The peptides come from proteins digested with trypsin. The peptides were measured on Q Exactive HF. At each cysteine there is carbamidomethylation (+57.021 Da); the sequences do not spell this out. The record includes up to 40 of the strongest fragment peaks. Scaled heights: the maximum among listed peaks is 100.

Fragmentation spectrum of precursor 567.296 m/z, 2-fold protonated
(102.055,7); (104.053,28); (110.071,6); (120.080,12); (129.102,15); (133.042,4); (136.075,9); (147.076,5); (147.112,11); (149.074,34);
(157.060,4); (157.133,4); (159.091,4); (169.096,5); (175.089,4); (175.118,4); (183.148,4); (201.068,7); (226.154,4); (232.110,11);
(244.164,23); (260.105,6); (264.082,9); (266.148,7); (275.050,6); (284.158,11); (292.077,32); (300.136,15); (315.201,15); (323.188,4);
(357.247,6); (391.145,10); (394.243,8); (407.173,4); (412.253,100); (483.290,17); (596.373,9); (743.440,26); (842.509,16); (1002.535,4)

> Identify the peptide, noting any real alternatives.
1. MCVFLAPPAK	secure, 98%

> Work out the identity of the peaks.
104.053 = Imm-M, 120.080 = Imm-F, 129.102 = y1-18, 133.042 = Imm-C(cam), 147.112 = y1, 169.096 = internal-AP, 232.110 = internal-CV-28, 260.105 = internal-CV, 264.082 = a2, 266.148 = internal-APP, 292.077 = b2, 315.201 = y3, 391.145 = b3, 394.243 = y4-18, 407.173 = internal-CVF, 412.253 = y4, 483.290 = y5, 596.373 = y6, 743.440 = y7, 842.509 = y8, 1002.535 = y9

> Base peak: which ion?
m/z 412.253 is identified as y4, representing the last 4 residues (PPAK), charge 1+.

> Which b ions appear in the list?
b2 and b3.

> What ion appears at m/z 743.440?
The signal at m/z 743.440 is annotated y7: the last 7 residues (FLAPPAK), charge 1+.

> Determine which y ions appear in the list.
y1, y3, y4, y5, y6, y7, y8 and y9.